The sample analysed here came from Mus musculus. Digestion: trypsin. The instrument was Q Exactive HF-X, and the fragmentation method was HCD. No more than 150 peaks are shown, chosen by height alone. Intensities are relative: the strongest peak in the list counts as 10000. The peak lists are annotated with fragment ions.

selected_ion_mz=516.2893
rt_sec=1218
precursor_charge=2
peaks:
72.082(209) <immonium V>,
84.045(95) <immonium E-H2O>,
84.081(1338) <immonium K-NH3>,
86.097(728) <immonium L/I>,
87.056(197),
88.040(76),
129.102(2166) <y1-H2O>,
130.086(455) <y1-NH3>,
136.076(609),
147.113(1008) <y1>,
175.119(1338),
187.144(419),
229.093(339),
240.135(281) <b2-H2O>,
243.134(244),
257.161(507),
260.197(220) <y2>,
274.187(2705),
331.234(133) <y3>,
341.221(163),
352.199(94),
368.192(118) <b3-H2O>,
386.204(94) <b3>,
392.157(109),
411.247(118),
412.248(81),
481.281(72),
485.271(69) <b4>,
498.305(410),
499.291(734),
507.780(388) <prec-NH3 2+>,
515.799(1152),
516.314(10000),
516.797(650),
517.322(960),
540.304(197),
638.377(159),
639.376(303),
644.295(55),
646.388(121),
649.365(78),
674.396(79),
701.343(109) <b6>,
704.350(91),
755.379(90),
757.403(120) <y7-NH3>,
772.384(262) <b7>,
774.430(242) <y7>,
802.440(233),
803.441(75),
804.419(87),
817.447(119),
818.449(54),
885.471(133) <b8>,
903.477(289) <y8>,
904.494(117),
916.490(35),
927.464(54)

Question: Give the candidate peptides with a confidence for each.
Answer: KEQVSEAIK, probability 99%

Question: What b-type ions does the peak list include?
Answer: b3, b4, b6, b7 and b8.